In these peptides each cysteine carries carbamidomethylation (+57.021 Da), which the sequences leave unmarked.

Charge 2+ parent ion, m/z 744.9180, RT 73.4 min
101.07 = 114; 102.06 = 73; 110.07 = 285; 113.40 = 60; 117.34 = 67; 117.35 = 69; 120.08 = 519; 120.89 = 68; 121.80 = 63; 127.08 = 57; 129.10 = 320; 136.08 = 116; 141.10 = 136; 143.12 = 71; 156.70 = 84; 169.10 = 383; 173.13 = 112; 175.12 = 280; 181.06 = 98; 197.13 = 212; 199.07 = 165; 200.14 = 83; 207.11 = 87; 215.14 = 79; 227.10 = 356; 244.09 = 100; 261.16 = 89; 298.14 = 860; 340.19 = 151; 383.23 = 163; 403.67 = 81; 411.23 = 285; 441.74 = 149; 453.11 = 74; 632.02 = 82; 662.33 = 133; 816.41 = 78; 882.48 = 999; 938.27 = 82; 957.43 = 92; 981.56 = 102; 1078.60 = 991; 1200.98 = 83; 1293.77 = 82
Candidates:
#1 APELPVPTGGPAVGAR | 80%
Observed mass: 1487.821 Da
Fragment ions: 102.06: imm. E, 141.10: a2, 169.10: b2, 175.12: y1, 197.13: int. PV, 227.10: int. PE, 298.14: b3, 340.19: int. PEL, 383.23: a4, 411.23: b4, 441.74: y10++, 882.48: y10, 1078.60: y12

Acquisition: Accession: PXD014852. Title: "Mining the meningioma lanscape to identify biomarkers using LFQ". The specimen is from Homo sapiens. Conditions of this sample: material: brain tumor tissue; clinical group: meningioma. For digestion, trypsin was used. The instrument was Q Exactive, and the fragmentation method was HCD.